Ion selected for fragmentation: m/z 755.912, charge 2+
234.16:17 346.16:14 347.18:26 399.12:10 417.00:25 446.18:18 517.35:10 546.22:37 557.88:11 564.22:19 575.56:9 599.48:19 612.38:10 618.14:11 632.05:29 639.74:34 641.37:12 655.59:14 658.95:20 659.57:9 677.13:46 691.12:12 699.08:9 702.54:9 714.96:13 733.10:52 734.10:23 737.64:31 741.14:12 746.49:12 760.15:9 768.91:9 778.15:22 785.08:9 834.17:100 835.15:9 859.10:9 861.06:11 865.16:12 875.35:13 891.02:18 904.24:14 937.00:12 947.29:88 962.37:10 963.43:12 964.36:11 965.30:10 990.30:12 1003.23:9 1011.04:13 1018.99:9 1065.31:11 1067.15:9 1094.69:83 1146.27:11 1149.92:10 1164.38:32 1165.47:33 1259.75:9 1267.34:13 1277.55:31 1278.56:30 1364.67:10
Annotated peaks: 234.16 -> y2; 346.16 -> b3; 347.18 -> y3; 399.12 -> b4-H2O; 417.00 -> b4; 446.18 -> y4; 517.35 -> y5; 546.22 -> b5-H2O; 564.22 -> b5; 632.05 -> y6; 639.74 -> y12^2+; 677.13 -> b6; 733.10 -> y7; 734.10 -> y7 M+1; 760.15 -> b7-H2O; 778.15 -> b7; 834.17 -> y8; 835.15 -> y8 M+1; 947.29 -> y9; 1065.31 -> b10; 1094.69 -> y10; 1146.27 -> b11-H2O; 1164.38 -> b11; 1165.47 -> y11; 1277.55 -> b12; 1278.56 -> y12; 1364.67 -> b13
Top hit: TMLAFITTDAVISK (confidence 0.99)
Modified residues: none; Formula: C68H115N15O21S; Theoretical neutral mass: 1509.8113 Da; Cleavages seen: 12 of 13; Observed mass: 1509.809 Da

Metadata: Proteins were cut into peptides with trypsin. Instrument used: Orbitrap Fusion Lumos. Fragmentation used: CID. Fragment tolerance: 0.5 m/z.